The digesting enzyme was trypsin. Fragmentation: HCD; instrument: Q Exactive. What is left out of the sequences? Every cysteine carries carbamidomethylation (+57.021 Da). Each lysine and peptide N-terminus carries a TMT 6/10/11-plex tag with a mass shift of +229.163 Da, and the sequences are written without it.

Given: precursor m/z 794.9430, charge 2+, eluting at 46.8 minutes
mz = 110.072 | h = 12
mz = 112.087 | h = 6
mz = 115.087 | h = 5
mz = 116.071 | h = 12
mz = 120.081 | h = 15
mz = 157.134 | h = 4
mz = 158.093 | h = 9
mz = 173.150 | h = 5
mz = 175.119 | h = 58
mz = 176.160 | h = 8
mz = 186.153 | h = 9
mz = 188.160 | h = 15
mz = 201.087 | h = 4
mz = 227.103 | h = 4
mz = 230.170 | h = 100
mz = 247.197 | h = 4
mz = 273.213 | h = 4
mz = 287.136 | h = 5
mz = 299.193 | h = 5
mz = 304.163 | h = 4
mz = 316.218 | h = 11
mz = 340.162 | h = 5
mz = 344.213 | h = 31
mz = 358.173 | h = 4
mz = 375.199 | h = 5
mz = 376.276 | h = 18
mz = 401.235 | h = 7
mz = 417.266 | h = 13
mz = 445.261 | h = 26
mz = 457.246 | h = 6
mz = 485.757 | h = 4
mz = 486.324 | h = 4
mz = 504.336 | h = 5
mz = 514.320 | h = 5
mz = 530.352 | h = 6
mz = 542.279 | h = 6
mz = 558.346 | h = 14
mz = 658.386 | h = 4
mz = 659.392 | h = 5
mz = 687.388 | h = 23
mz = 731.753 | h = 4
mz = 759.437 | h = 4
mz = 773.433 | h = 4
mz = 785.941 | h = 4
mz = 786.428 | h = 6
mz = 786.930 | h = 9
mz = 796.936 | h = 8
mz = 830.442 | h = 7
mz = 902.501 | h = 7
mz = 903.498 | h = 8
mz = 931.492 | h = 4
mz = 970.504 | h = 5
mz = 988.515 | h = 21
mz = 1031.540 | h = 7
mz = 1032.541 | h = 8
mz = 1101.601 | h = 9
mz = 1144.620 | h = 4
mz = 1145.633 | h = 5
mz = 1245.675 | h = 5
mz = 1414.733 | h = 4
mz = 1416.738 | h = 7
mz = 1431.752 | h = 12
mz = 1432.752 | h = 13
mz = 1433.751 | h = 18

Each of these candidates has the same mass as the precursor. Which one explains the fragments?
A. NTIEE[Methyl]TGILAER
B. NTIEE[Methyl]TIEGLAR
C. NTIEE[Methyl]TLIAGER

Candidate A. The b and y ions that match come to 17 for A, 13 for B and 14 for C.

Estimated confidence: highly likely
Fragment matches:
112.087: imm R-NH3
158.093: y1-NH3
175.119: y1
201.087: AE internal
230.170: whole tag
287.136: y2-NH3
304.163: y2
316.218: a1
344.213: b1
358.173: y3-NH3
375.199: y3
417.266: a2
445.261: b2
530.352: a3
558.346: b3
658.386: y6
659.392: a4
687.388: b4
759.437: y7
785.941: parent-H2O(2+)
786.428: parent-NH3(2+)
786.930: parent-NH3(2+) isotope
830.442: b5
902.501: y8
903.498: a6
931.492: b6
970.504: b7-H2O
988.515: b7
1031.540: y9
1032.541: y9 isotope
1101.601: b8
1144.620: y10
1145.633: y10 isotope
1245.675: y11